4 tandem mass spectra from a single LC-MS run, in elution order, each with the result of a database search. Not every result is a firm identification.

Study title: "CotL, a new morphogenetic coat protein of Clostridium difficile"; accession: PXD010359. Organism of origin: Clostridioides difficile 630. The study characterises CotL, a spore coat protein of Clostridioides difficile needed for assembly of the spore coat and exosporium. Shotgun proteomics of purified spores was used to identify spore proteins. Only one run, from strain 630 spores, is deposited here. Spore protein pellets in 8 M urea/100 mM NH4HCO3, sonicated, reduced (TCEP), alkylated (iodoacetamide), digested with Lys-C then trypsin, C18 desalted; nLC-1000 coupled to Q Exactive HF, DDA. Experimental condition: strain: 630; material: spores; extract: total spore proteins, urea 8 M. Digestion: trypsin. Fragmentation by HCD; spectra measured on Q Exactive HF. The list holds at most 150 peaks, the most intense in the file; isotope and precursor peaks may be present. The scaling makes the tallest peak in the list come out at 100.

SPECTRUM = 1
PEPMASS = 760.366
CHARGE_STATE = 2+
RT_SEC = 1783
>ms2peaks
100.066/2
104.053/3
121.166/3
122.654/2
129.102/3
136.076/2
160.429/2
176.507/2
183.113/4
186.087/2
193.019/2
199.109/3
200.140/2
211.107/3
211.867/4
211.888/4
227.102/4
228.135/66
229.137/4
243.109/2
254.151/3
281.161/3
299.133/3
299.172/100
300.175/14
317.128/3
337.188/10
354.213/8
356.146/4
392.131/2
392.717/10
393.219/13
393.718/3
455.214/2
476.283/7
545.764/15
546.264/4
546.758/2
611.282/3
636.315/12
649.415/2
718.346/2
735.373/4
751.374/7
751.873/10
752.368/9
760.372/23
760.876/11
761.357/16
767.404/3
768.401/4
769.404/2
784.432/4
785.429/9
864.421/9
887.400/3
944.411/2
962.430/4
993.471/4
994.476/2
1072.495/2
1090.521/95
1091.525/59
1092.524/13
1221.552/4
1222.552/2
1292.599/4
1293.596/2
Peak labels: 299.172: b3 | 1090.521: y9 | 228.135: b2 | 1091.525: y9 iso1 | 760.372: prec 2+ | 545.764: y9 2+ | 300.175: b3 iso1 | 1092.524: y9 iso2 | 636.315: y5 | 760.876: prec 2+ iso1 | 864.421: y7 | 476.283: y4 | 546.264: y9 2+ iso1 | 356.146: int PEE | 227.102: int PE | 1292.599: y11 | 993.471: y8 | 229.137: b2 iso1 | 1221.552: y10 | 104.053: immonium M | 611.282: y10 2+ | 211.107: b2-NH3 | 317.128: int NAM | 129.102: y1-H2O | 199.109: int PE-CO | 281.161: b3-H2O | 200.140: a2 | 455.214: int PEEV | 1222.552: y10 iso1 | 1293.596: y11 iso1 | 994.476: y8 iso1 | 186.087: int NA
Peptide call: LNAMPEEVC[Carbamidomethyl]SGK[Carbamidomethyl]K - 0.70 / none of these - 0.30
Observed mass: 1518.717 Da

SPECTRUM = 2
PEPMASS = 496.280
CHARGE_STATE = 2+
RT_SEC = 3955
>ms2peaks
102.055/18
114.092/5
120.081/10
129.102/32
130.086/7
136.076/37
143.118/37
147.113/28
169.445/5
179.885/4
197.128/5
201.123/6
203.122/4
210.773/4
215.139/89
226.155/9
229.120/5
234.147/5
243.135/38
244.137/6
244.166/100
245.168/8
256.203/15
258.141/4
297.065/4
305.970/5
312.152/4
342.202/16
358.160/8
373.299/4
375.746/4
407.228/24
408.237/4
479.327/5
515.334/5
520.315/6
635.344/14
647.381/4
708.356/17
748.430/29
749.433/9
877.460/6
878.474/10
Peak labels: 244.166: y2 | 215.139: a2 | 243.135: b2 | 136.076: immonium Y | 129.102: y1-H2O | 748.430: y6 | 147.113: y1 | 407.228: y3 | 102.055: immonium E | 342.202: int LDI | 635.344: y5 | 749.433: y6 iso1 | 226.155: y2-H2O | 245.168: y2 iso1 | 358.160: int ELD | 130.086: y1-NH3 | 244.137: b2 iso1 | 877.460: y7 | 201.123: int LD-CO | 520.315: y4 | 229.120: int LD
Peptide call: LELDIYPK selected as M+1 - 0.99
Modifications: none; Calculated monoisotopic mass: 989.5433 Da; Bonds covered: 7 of 7; Taxon: Clostridioides difficile; Observed mass: 990.545 Da (M+1 peak)

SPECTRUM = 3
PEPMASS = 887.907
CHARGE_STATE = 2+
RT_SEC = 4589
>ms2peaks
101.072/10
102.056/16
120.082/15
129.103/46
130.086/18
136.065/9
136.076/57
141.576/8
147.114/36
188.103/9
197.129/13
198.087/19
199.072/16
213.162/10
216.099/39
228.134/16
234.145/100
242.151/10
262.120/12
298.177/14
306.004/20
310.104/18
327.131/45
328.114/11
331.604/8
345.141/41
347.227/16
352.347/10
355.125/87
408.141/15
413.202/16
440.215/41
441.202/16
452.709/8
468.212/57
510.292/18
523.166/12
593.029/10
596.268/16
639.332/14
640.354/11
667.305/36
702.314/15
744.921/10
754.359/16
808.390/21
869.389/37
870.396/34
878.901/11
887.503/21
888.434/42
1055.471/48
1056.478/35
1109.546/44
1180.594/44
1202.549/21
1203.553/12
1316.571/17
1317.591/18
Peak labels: 234.145: y2 | 136.076: immonium Y | 1055.471: y8 | 129.103: y1-H2O | 327.131: b3-H2O | 345.141: b3 | 440.215: b4-H2O | 216.099: b2 | 869.389: y7 | 147.114: y1 | 1056.478: y8 iso1 | 870.396: y7 iso1 | 1202.549: y9 | 198.087: b2-H2O | 130.086: y1-NH3 | 510.292: y4 | 1316.571: y10 | 754.359: y6 | 441.202: b4-NH3 | 199.072: b2-NH3 | 102.056: immonium E | 228.134: int IN | 347.227: y3 | 120.082: immonium F | 408.141: int DEY | 702.314: b6-NH3 | 639.332: y5 | 523.166: int DDEY | 1203.553: y9 iso1 | 262.120: int NF | 328.114: b3-NH3 | 878.901: prec-NH3 2+ | 101.072: a1 | 188.103: a2
Peptide call: QSEINFWDDEYISK selected as M+1 - 0.99
Modifications: none; Calculated monoisotopic mass: 1772.7893 Da; Bonds covered: 12 of 13; Taxon: Clostridioides difficile; Observed mass: 1773.799 Da (M+1 peak)

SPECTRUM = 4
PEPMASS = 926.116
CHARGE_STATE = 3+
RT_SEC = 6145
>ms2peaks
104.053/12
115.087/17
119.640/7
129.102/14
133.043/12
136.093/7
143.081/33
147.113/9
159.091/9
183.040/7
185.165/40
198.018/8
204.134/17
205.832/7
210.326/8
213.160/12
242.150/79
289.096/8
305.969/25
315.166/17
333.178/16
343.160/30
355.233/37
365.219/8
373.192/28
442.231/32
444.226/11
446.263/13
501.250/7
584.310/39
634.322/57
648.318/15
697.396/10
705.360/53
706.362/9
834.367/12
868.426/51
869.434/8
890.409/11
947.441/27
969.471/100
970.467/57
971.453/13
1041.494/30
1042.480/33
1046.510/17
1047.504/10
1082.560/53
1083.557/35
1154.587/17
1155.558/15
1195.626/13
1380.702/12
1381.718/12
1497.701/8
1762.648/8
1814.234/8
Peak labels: 969.471: y9 | 242.150: int QL | 634.322: y6 | 970.467: y9 iso1 | 705.360: y7 | 1082.560: y10 | 868.426: y8 | 185.165: a2 | 355.233: int QLL | 1083.557: y10 iso1 | 373.192: b3 | 947.441: b10 | 315.166: y3-H2O | 1046.510: b11 | 204.134: y2 | 333.178: y3 | 648.318: b6 | 129.102: y1-H2O | 446.263: y4 | 1195.626: y11 | 1380.702: y13 | 133.043: immonium C(cam) | 213.160: b2 | 104.053: immonium M | 890.409: b9 | 444.226: b4 | 1047.504: b11 iso1 | 147.113: y1 | 706.362: y7 iso1 | 289.096: int C[Carbamidomethyl]AG | 869.434: y8 iso1 | 501.250: b5
Peptide call: VIC[Carbamidomethyl]AGFGGQGVMSMGQLLTYAGMLEGK selected as M+1 - 0.99
Modifications: carbamidomethylation on C3; Calculated monoisotopic mass: 2774.3264 Da; Bonds covered: 19 of 26; Taxon: Clostridioides difficile; Observed mass: 2775.326 Da (M+1 peak)